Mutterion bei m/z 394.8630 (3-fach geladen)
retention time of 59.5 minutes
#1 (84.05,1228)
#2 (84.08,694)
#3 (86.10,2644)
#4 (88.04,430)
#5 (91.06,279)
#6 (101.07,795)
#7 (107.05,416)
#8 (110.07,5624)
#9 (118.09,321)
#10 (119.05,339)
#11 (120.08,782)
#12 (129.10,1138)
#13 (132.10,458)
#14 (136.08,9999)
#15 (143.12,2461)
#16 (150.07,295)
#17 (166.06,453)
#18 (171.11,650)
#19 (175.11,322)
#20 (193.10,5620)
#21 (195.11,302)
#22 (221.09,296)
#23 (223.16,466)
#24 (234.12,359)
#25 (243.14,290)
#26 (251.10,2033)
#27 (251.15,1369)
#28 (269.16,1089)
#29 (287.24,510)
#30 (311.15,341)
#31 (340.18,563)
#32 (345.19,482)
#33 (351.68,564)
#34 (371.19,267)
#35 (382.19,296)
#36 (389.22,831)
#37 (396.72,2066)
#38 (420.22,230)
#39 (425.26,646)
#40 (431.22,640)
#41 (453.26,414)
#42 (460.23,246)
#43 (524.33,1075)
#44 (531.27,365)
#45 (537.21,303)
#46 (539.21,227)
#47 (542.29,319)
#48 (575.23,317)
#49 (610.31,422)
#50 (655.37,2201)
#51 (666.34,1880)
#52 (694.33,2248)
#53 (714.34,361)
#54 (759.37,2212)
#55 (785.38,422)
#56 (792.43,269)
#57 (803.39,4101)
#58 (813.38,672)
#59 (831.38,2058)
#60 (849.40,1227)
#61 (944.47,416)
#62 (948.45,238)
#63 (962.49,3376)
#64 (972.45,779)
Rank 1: GYTSRWYHL (0.95)
Formula: C56H75N15O14
Error: +4.5 ppm
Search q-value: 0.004
Taxon: Homo sapiens
Measured neutral mass: 1181.567 Da
Stretches of unproven order: G1-Y2, S4-Y7
Peak identities: 86.10 imm L/I, 110.07 imm H, 132.10 y1, 136.08 imm Y, 193.10 a2, 221.09 b2, 251.15 y2-H2O, 269.16 y2, 345.19 internal-TSR, 431.22 y6(2+), 531.27 internal-TSRW, 944.47 y7-H2O, 962.49 y7

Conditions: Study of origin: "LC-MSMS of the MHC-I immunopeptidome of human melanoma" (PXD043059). Species of origin: Homo sapiens. Conditions of this sample: extract: MHC class I immunoprecipitated peptides. The spectra come from peptides that were not subjected to protease digestion. Recorded on orbitrap.